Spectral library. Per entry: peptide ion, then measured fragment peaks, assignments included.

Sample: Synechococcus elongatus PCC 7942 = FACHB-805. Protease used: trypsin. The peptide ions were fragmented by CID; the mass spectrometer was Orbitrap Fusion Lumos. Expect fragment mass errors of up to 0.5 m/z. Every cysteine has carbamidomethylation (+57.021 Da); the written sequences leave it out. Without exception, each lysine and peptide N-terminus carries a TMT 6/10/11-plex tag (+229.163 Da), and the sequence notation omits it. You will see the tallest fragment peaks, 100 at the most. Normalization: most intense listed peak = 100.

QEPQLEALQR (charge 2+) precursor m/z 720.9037
230.2	12	?
287.3	17	?
288.3	6	?
330.3	6	a1
358.3	22	b1
433.4	15	?
447.2	26	?
448.2	8	?
459.4	13	a2
487.4	79	y4 or b2
488.4	14	?
493.4	9	?
521.5	6	?
529.4	30	?
530.4	6	?
543.8	6	?
562.4	7	?
602.5	6	?
607.5	9	?
608.5	23	?
616.4	8	y5
621.7	9	?
633.4	12	?
634.3	10	?
635.3	6	?
644.1	49	?
645.3	7	?
649.4	6	?
650.4	48	?
658.6	6	?
667.0	16	?
667.8	16	?
671.3	8	?
674.7	6	?
675.9	7	?
676.7	7	?
677.5	8	?
679.1	14	?
680.0	27	?
683.6	8	?
684.6	14	?
685.6	10	?
686.5	9	?
687.6	9	?
688.7	17	?
689.6	28	?
690.8	22	?
692.3	13	?
693.5	60	?
694.6	15	?
698.1	13	?
699.7	10	?
700.4	7	?
702.4	46	?
703.5	43	?
704.4	26	?
705.1	26	?
706.3	14	?
708.5	8	?
709.3	8	?
711.3	50	?
712.3	60	prec-H2O²⁺
713.2	20	?
729.1	20	?
763.7	8	?
764.7	14	?
775.5	17	?
776.4	8	?
799.8	6	?
825.6	7	b5
857.7	20	y7
858.7	6	y7 13C
874.5	6	?
913.6	14	?
945.5	6	?
954.6	100	y8
955.6	47	y8 13C
956.6	10	?
993.8	6	?
1001.7	8	?
1002.8	10	?
1003.8	9	?
1006.6	12	?
1007.6	7	?
1010.6	9	?
1011.6	7	?
1025.7	11	b7
1026.6	6	b7 13C
1083.6	21	y9
1084.7	9	y9 13C
1138.8	9	b8
1155.7	57	?
1266.7	9	b9
1267.8	8	b9 13C
1282.8	7	?
1283.7	19	?
1284.8	20	?
1285.7	15	?
1286.7	14	?
1287.7	6	?
Confidence in the match: 99%

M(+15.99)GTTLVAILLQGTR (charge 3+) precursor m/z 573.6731
175.1	3	y1
227.2	2	?
254.2	2	?
276.2	10	y2
315.3	7	y3-H2O
316.3	4	?
333.2	48	y3
334.3	8	?
355.3	3	?
375.3	2	?
376.3	3	?
400.7	1	?
424.8	16	b6²⁺
425.4	6	?
427.3	2	?
443.3	6	y4-H2O
444.4	4	?
447.4	2	?
448.5	2	?
449.6	2	?
456.4	1	?
458.4	3	?
459.7	8	?
460.4	76	b7²⁺
461.3	43	y4
462.3	5	y4 13C
473.4	2	?
477.2	1	?
485.6	3	?
486.5	3	?
489.8	2	?
498.6	2	?
500.3	1	?
501.5	2	?
502.8	3	?
504.9	3	?
507.4	3	a3
510.6	2	?
512.4	4	?
513.5	3	?
514.4	2	?
516.7	100	b8²⁺
517.4	46	?
518.4	2	?
521.6	1	?
522.4	3	?
523.6	2	?
524.6	1	?
529.4	3	?
530.4	2	?
537.5	3	?
538.4	3	?
539.4	8	?
540.5	7	?
541.6	3	?
542.3	6	?
543.1	6	?
545.4	2	?
546.4	2	?
551.1	2	?
552.2	1	?
555.3	13	?
556.4	25	y5-H2O
557.4	14	?
558.7	3	?
559.6	2	?
560.4	2	?
561.9	9	?
564.1	5	?
565.0	5	?
629.4	8	?
630.2	95	b10²⁺
631.0	5	?
636.6	2	?
643.1	4	?
669.6	3	?
670.6	3	?
687.6	17	y6
688.5	4	y6 13C
694.3	2	?
722.7	27	b12²⁺
723.6	2	?
739.7	2	?
749.5	7	b5
750.8	2	?
772.9	10	b13²⁺
773.5	8	?
800.7	8	y7
801.7	3	y7 13C
848.7	7	b6
849.7	2	b6 13C
871.6	4	y8
872.8	2	y8 13C
918.7	3	?
919.6	23	b7
920.7	9	b7 13C
972.7	2	?
973.8	2	?
1032.6	9	b8
1033.7	5	b8 13C
Confidence in the match: 99%

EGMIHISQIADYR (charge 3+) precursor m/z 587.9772
206.0	1	?
321.2	2	y2-NH3
338.2	56	y2
339.2	9	?
340.3	2	?
376.3	3	?
385.2	2	?
399.3	30	b5²⁺
400.3	2	?
442.1	2	?
453.3	1	?
455.7	8	b6²⁺
456.5	3	?
490.6	2	?
499.3	4	b7²⁺
500.0	3	?
508.2	1	?
515.3	2	?
524.3	6	y4
525.4	1	y4 13C
547.5	2	?
549.6	1	?
552.0	3	y9²⁺
554.5	8	b8-H2O²⁺
555.5	1	?
563.5	8	b8²⁺
566.3	2	?
606.4	1	?
620.0	12	b9²⁺
620.9	2	?
632.5	1	?
637.4	6	y5
638.4	2	y5 13C
655.3	3	b10²⁺
656.0	2	?
660.4	17	b4
661.4	5	b4 13C
662.6	1	?
704.1	7	?
704.9	2	?
713.1	100	b11²⁺
714.1	18	?
765.5	4	y6
766.5	1	y6 13C
797.5	5	b5
798.6	2	b5 13C
852.5	18	y7
853.4	9	y7 13C
854.4	2	?
910.5	3	b6
911.6	1	b6 13C
965.5	6	y8
966.7	3	y8 13C
Confidence in the match: 99%

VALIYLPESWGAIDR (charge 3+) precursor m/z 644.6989
376.3	13	?
395.4	11	?
403.1	10	y3 or y7²⁺
451.7	11	?
474.3	8	y4
488.5	6	?
489.4	7	?
504.7	6	?
506.7	6	?
513.3	6	?
514.4	7	?
515.9	66	y9²⁺
517.0	5	?
527.5	8	?
530.6	8	?
531.4	23	y5
532.4	10	y5 13C
535.8	7	?
539.1	9	?
540.2	7	?
541.3	12	?
542.3	6	?
545.5	6	?
546.4	6	?
553.7	8	?
556.4	10	?
557.7	6	?
560.7	6	?
566.4	6	?
569.9	6	?
571.1	8	?
572.3	12	y10²⁺
573.2	10	?
579.3	6	?
581.2	6	?
582.3	7	?
583.3	7	?
584.4	5	?
586.4	7	?
587.5	7	?
588.5	13	?
589.7	6	?
590.5	11	?
591.5	14	?
594.6	8	?
595.4	7	?
596.7	9	?
597.7	6	?
598.6	6	?
599.6	12	?
600.5	17	?
601.4	10	?
607.5	8	?
608.4	38	b9²⁺ or b4-H2O
609.4	20	?
611.3	8	?
612.4	10	?
613.2	13	?
614.1	12	?
615.4	14	?
616.4	12	?
617.5	13	?
618.5	8	?
622.0	21	?
623.1	12	?
624.2	8	?
625.8	12	?
626.5	100	b4
627.4	68	?
628.6	18	?
629.7	23	?
630.8	8	?
631.8	10	?
633.0	22	?
633.9	13	?
635.1	30	?
635.9	13	?
636.5	14	?
689.7	8	?
692.3	14	?
693.1	6	?
711.4	6	?
717.5	7	y6
729.7	7	?
733.7	6	?
735.0	8	?
746.6	19	?
747.6	16	?
748.6	6	?
764.4	6	?
765.8	15	?
789.6	34	b5
790.6	11	b5 13C
821.8	9	?
822.6	7	?
887.3	6	?
902.6	29	b6
903.7	13	b6 13C
1030.5	31	y9
1031.7	17	y9 13C
Confidence in the match: 99%

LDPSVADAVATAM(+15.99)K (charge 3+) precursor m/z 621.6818
348.3	5	?
353.1	7	?
371.3	6	?
374.8	15	?
376.2	28	y1
377.3	6	y1 13C
383.4	6	?
406.9	6	?
424.5	4	?
433.3	5	?
439.2	3	?
455.5	4	?
458.3	8	b2
459.5	7	?
464.3	11	b7²⁺
472.3	4	?
487.1	19	?
488.2	5	?
490.4	4	?
499.9	51	b8²⁺
500.9	3	?
505.3	7	?
507.3	6	?
508.2	7	?
522.4	8	?
523.3	63	y2
524.3	12	y2 13C
525.3	3	?
526.4	3	?
535.1	4	?
543.3	4	?
546.4	3	?
549.2	55	b9²⁺
549.8	28	?
556.7	3	?
560.5	4	?
562.5	4	?
565.0	3	?
572.5	4	?
573.3	3	?
575.4	3	?
576.4	13	?
577.3	9	?
578.5	4	?
583.5	4	?
585.0	66	b10²⁺
585.9	13	?
587.3	5	?
588.5	4	?
589.4	5	?
591.5	3	?
592.4	5	?
593.3	8	?
594.3	39	y3
595.4	8	y3 13C
596.7	4	?
598.9	11	?
600.1	11	?
600.9	14	?
602.1	3	?
603.1	19	?
604.3	21	?
605.3	9	?
606.5	8	?
607.7	6	?
609.5	9	?
610.2	15	?
612.0	20	?
613.1	15	?
626.4	17	b11-H2O²⁺
633.7	4	?
635.5	15	b11²⁺
662.0	100	b12-H2O²⁺
662.9	14	?
670.7	5	?
671.4	4	?
676.4	5	?
677.5	3	?
678.5	5	?
694.6	4	?
695.4	32	y4
696.3	6	y4 13C
697.4	3	?
735.6	7	?
741.5	5	b5
743.6	6	?
744.6	16	b13²⁺
748.4	20	y5-H2O
749.5	7	y5-H2O 13C
766.5	22	y5
767.5	6	y5 13C
785.4	4	?
812.6	4	b6
847.5	4	y6-H2O
865.3	3	?
927.5	4	b7
998.5	10	b8
999.5	5	b8 13C
1097.6	8	b9
1098.6	6	b9 13C
Confidence in the match: 99%

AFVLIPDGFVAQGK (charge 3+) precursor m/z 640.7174
230.2	2	?
270.1	2	?
272.2	2	?
272.8	1	?
281.2	1	?
315.3	1	?
316.7	2	y4²⁺
343.4	1	?
366.5	2	y5²⁺
371.3	1	?
376.3	11	y1
377.3	2	y1 13C
389.2	8	?
390.3	1	?
417.3	5	?
418.3	2	?
432.4	2	?
433.3	53	y2
434.3	9	y2 13C
435.4	1	?
444.4	1	?
488.3	2	?
498.3	2	?
516.3	10	?
517.3	2	?
521.7	3	?
522.4	2	?
543.4	2	?
544.4	2	y3-NH3
547.5	2	?
557.5	1	?
560.4	1	?
561.4	22	y3
562.4	6	y3 13C
565.7	3	?
574.6	23	y9²⁺
575.5	3	?
581.6	5	?
587.3	8	?
588.4	2	?
595.5	27	b9²⁺
596.4	3	?
597.5	2	?
614.5	1	?
615.4	4	y4-NH3
619.4	1	?
630.9	2	?
632.4	36	y4
633.5	8	y4 13C
634.5	1	?
645.1	17	b10²⁺
646.1	2	?
660.5	5	b4
661.5	2	b4 13C
680.7	27	b11²⁺
681.5	5	?
715.4	11	?
716.4	6	?
725.5	3	?
731.5	5	y5
732.6	1	y5 13C
744.8	2	?
767.6	2	?
773.5	100	?
774.6	25	?
775.6	4	?
838.6	1	?
880.8	2	?
939.7	4	?
985.7	1	b7
993.8	1	?
1042.6	5	b8
1043.7	2	b8 13C
1124.7	2	?
1125.9	1	?
1147.7	1	y9
1189.8	5	b9
1190.8	3	b9 13C
1288.8	1	b10
1289.9	1	b10 13C
Confidence in the match: 99%